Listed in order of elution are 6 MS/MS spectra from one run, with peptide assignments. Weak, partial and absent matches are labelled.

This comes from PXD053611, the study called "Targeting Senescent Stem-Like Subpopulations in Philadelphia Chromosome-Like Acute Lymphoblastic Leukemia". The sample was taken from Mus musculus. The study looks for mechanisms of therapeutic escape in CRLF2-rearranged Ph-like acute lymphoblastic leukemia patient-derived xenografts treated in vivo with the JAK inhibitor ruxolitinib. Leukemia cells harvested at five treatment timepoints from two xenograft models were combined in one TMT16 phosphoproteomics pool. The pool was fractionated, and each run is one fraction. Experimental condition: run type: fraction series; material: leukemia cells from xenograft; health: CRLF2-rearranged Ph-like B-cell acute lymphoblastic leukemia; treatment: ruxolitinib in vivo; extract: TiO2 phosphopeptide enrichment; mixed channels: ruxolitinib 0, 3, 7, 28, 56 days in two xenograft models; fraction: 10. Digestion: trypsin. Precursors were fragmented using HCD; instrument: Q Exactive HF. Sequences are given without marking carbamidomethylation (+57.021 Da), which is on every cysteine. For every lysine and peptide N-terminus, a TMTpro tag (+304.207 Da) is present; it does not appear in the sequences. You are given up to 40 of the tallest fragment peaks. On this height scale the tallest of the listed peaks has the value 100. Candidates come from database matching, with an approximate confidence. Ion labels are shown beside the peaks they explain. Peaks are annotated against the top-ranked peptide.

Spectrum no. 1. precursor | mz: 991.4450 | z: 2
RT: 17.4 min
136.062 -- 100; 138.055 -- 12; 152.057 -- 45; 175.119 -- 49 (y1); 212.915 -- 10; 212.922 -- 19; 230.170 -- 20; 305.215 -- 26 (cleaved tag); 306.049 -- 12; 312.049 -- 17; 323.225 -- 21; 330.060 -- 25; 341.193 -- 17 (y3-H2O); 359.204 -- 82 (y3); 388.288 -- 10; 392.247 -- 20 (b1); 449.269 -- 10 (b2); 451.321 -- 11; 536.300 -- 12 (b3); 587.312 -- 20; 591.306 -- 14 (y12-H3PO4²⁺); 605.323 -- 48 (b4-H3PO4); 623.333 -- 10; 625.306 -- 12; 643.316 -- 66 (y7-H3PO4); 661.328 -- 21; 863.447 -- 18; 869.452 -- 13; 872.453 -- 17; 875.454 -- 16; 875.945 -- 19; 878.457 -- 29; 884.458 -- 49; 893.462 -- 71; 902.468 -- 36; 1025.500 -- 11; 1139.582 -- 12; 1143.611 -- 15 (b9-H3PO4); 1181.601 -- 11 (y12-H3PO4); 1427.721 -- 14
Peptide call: SGSS(+79.97)PGLRDGSGT(+79.97)PSR (0.75); else SGSS(+79.97)PGLRDGS(+79.97)GTPSR (0.10)
Localization is not certain.
Observed mass: 1980.875 Da

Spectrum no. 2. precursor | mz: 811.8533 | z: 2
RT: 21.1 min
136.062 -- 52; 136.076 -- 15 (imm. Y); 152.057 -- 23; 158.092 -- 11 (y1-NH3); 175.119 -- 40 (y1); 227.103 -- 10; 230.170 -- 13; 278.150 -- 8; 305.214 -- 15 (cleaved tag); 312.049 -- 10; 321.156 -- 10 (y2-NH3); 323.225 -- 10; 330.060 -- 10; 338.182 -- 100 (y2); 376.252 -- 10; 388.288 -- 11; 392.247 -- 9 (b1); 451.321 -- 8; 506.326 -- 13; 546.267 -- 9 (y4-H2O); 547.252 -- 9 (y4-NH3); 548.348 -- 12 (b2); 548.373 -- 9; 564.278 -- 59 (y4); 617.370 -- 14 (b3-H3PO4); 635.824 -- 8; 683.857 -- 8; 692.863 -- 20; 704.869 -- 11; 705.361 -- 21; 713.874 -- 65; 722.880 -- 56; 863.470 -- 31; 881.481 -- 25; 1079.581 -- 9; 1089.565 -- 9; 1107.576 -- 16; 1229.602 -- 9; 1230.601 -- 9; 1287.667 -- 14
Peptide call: SRS(+79.97)YT(+79.97)PEYR (0.50); else SRSY(+79.97)T(+79.97)PEYR (0.30); else SRS(+79.97)Y(+79.97)TPEYR (0.10)
Localization is not certain.
Observed mass: 1621.692 Da

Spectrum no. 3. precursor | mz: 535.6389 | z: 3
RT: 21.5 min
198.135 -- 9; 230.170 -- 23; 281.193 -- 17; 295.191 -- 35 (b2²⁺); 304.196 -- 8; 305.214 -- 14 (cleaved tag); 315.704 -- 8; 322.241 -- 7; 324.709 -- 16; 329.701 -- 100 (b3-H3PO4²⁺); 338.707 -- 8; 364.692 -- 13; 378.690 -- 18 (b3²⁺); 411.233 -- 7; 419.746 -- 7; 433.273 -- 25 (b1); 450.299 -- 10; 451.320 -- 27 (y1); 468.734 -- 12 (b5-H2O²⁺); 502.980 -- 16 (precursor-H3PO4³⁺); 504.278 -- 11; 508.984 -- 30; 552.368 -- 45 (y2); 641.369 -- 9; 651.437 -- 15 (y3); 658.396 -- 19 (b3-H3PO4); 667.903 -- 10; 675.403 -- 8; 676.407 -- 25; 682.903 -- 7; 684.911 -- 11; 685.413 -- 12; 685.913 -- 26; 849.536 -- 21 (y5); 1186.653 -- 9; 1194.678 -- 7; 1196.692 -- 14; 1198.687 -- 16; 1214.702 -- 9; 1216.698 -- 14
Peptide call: QRS(+79.97)PTVTK (0.98)
Modifications: phosphorylation on S3 | Observed mass: 1603.895 Da | Stretches of unproven order: P4-T5

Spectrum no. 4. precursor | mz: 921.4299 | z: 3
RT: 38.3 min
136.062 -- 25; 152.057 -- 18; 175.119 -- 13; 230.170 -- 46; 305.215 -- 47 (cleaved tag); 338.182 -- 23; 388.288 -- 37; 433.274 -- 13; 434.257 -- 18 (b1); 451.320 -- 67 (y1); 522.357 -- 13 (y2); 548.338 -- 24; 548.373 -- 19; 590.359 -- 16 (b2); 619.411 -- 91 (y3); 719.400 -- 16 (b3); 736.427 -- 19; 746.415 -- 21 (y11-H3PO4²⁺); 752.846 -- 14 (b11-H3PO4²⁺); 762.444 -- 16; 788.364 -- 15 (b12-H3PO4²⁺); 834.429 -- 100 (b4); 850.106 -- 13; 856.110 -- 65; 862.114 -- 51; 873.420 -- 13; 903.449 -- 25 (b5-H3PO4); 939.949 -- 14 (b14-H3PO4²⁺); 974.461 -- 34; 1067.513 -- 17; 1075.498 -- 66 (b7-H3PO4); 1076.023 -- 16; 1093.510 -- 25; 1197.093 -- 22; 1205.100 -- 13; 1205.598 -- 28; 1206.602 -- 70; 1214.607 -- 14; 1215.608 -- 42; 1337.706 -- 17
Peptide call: EREDS(+79.97)GDAETQAFRS(+79.97)PAK (0.60); else EREDSGDAET(+79.97)QAFRS(+79.97)PAK (0.35)
Localization is not certain.
Observed mass: 2761.268 Da

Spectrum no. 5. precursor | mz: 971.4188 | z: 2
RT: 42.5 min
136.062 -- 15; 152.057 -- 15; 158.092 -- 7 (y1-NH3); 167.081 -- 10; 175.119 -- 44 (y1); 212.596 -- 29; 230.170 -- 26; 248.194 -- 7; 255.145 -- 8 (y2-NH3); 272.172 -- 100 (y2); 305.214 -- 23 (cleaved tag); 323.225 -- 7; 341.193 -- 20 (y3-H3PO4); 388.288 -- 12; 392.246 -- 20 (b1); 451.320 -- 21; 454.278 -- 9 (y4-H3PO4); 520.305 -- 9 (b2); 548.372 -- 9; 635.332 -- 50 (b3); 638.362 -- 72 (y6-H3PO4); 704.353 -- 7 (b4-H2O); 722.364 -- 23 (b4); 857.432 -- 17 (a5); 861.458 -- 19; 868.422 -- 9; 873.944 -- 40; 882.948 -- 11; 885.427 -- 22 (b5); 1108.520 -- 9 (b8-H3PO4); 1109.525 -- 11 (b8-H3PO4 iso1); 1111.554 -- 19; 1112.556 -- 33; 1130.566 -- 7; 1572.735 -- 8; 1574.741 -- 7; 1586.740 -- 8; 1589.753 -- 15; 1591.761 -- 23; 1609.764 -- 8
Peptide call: SQDSYPGS(+79.97)PSLS(+79.97)PR (0.98)
Modifications: phosphorylation on S8 and phosphorylation on S12 | Observed mass: 1940.823 Da | Stretches of unproven order: P6-S12

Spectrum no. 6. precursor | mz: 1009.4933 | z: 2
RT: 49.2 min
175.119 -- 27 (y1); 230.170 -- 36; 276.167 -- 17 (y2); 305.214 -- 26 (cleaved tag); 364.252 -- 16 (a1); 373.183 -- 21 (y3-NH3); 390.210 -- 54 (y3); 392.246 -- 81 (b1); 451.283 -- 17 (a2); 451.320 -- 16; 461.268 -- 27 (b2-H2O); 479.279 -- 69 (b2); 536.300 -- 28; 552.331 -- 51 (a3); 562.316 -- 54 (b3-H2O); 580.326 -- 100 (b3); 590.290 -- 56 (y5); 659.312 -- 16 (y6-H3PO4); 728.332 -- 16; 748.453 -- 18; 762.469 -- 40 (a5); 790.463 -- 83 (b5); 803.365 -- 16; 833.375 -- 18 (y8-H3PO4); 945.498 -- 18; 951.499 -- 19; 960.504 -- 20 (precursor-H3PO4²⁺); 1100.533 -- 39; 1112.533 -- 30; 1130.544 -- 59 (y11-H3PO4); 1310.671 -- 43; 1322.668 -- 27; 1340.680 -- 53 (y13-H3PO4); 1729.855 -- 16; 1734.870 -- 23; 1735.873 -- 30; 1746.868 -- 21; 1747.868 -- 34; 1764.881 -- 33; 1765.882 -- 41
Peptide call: SSTPLPTVSSS(+79.97)AENTR (0.85); else SSTPLPTVS(+79.97)SSAENTR (0.05)
Localization is not certain.
Modifications: phosphorylation on S11 | Observed mass: 2016.972 Da | Stretches of unproven order: P4-L5, P6-S11, A12-E13